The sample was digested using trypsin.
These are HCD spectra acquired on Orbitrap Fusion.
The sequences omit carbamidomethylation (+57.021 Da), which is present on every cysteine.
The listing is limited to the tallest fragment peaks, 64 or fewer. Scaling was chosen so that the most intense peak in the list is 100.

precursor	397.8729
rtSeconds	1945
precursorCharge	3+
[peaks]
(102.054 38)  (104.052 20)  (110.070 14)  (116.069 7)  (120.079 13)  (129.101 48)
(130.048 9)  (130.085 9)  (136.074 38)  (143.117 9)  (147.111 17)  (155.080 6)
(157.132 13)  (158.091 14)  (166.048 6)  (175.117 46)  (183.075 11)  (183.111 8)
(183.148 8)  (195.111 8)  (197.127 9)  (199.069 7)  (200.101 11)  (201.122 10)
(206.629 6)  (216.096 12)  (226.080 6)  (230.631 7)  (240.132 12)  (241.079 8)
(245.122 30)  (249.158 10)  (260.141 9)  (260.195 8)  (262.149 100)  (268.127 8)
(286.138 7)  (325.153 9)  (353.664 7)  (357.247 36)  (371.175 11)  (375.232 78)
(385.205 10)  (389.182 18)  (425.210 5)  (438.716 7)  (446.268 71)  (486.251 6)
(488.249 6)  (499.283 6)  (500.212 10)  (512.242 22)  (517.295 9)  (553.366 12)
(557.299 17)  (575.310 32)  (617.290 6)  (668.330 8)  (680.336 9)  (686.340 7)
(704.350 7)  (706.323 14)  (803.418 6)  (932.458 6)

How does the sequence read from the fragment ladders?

The neutral mass is 1190.597 Da for the 3+ precursor at m/z 397.8729.

Here is the y series, read from the C-terminus and starting from water plus a proton (19.018):
y1 175.117: +156.099 = R
y2 262.149: +87.032 = S
y3 375.232: +113.083 = L/I
y4 446.268: +71.036 = A
y5 575.310: +129.042 = E
y6 704.350: +129.040 = E
y7 803.418: +99.068 = V
y8 932.458: +129.040 = E
From: last y ion; to: whole peptide (MH+); difference: 259.15 = a gap consistent with K + M

b series, reading in from the N-terminus, initial value a proton (1.007):
b2 260.141: +259.134 = a gap consistent with K + M
b3 389.182: +129.041 = E
b4 488.249: +99.067 = V
b5 617.290: +129.041 = E

From these steps alone: [259.134 Da]EVEEALSR. Any L could be I.

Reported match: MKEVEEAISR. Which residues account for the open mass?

Gap 259.134 -> MK (259.135)
The peptide's calculated mass is 1190.597 Da.

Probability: 99%
Explained peaks: y1 (175.117) | y2 (262.149) | y3 (375.232) | y4 (446.268) | y5 (575.310) | y6 (704.350) | y7 (803.418) | y8 (932.458) | b2 (260.141) | b3 (389.182) | b4 (488.249) | b5 (617.290) | y1-NH3 (158.091) | y2-NH3 (245.122) | y5-H2O (557.299) | y6-H2O (686.340) | b3-H2O (371.175) | int. IS-H2O (183.111) | int. IS (201.122) | int. KEVE (486.251) | Imm-E (102.054) | Imm-M (104.052)